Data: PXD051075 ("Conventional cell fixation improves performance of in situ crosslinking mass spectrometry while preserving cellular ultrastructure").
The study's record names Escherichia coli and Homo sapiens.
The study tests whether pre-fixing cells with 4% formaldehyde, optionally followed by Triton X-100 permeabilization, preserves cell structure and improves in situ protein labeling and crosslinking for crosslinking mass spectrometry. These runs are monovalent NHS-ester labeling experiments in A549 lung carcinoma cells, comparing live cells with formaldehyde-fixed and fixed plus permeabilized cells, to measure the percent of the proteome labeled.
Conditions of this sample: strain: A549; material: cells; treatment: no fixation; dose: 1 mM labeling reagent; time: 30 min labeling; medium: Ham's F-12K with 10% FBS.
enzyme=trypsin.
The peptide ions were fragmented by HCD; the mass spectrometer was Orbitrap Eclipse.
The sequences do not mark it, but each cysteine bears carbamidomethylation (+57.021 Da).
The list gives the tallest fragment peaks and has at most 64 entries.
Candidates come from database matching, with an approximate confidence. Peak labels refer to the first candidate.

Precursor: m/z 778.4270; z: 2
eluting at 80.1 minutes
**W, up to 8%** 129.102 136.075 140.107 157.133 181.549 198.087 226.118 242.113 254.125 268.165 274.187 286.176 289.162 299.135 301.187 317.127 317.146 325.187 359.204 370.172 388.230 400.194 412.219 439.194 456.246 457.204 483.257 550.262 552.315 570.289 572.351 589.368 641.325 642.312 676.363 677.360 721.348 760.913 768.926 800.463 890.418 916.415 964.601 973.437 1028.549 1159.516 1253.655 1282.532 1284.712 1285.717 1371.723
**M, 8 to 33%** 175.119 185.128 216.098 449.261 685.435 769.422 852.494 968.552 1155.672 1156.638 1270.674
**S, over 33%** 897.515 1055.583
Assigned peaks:
* 175.119 = y1
* 274.187 = y2
* 388.230 = y3
* 572.351 = y4
* 685.435 = y5
* 800.463 = y6
* 897.515 = y7
* 449.261 = y7²⁺
* 968.552 = y8
* 1055.583 = y9
* 1156.638 = y10
* 1270.674 = y11
* 1371.723 = y12
* 185.128 = b2
* 286.176 = b3
* 1253.655 = y11-NH3
* 677.360 = y12-H2O²⁺
* 268.165 = b3-H2O
* 483.257 = b5-H2O
* 570.289 = b6-H2O
* 641.325 = b7-H2O
* 642.312 = b7-NH3
* 157.133 = a2
* 769.422 = parent-H2O²⁺
* 198.087 = int(TN-H2O)
* 216.098 = int(TN)
* 299.135 = int(TNT-H2O)
* 317.146 = int(TNT)
Shortlist:
  LATNTSAPDLK(+56.03)NVR 90%
Mods: propionylation on K11
Theoretical neutral mass: 1554.8366 Da
Mass error: +1.8 ppm
Cleavages seen: 12 of 13
Organism: Homo sapiens
Order taken from the database: L1-A2